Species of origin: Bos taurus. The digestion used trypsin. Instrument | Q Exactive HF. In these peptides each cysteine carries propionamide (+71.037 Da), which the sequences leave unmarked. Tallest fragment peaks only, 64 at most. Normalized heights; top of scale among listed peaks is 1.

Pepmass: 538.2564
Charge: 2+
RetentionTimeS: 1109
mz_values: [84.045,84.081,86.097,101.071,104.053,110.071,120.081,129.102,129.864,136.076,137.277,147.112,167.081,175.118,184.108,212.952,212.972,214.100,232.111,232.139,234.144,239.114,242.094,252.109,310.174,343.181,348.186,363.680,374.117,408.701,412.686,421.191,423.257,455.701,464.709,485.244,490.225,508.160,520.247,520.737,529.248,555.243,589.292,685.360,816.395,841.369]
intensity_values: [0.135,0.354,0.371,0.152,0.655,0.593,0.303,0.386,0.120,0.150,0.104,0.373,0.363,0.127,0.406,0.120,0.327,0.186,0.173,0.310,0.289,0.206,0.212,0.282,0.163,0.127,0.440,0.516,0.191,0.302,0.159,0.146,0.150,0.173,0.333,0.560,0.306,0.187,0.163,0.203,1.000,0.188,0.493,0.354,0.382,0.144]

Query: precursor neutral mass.
With 1.00728 as the proton mass, (m/z − 1.00728) × 2 = 1074.498 Da.

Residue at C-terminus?
K, lysine.

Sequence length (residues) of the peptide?
Length: 9 residues.

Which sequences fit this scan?
QMMSIHNSK (very high)

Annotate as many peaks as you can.
84.045 -> immonium Q-NH3, 84.081 -> immonium K-NH3, 86.097 -> immonium L/I, 101.071 -> a1, 104.053 -> immonium M, 110.071 -> immonium H, 129.102 -> y1-H2O, 147.112 -> y1, 232.111 -> a2, 234.144 -> y2, 242.094 -> b2-H2O, 252.109 -> internal-HN, 343.181 -> y6++, 348.186 -> y3, 374.117 -> b3-NH3, 408.701 -> y7++, 412.686 -> b7-H2O++, 485.244 -> y4, 529.248 -> prec-H2O++, 685.360 -> y6, 816.395 -> y7

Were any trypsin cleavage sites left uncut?
The peptide contains none.